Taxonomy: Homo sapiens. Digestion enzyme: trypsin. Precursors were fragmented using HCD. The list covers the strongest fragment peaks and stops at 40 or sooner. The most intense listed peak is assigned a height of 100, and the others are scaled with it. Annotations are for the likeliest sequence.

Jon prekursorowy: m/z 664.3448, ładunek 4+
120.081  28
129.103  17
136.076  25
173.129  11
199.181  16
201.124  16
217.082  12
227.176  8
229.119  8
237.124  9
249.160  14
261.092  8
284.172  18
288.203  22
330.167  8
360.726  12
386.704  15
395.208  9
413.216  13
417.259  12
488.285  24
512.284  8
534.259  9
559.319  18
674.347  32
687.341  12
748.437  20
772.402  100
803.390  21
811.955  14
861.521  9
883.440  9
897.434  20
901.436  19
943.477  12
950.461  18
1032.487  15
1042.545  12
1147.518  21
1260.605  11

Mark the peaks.
- 284.172: y2+
- 413.216: y3+
- 512.284: y4+
- 772.402: y6+
- 386.704: y6++
- 901.436: y7+
- 1032.487: y8+
- 1147.518: y9+
- 1260.605: y10+
- 687.341: y11++
- 897.434: y15++
- 129.103: b2++
- 748.437: b6+
- 861.521: b7+
- 395.208: y3-H2O+
- 883.440: y7-H2O+
- 199.181: int(IL-CO)
- 201.124: int(LD-CO)
- 217.082: int(SE)
- 227.176: int(IL)
- 229.119: int(LD)
- 261.092: int(ME)
- 330.167: int(SEI)
- 120.081: immonium F
- 136.076: immonium Y

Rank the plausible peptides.
KKLNTYIGFSEILDMEPYVEHK
Match confidence: high

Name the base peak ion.
Assignment for m/z 772.402: y6+, i.e. the last 6 residues (PYVEHK), charge 1+.

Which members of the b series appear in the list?
b2, b6 and b7.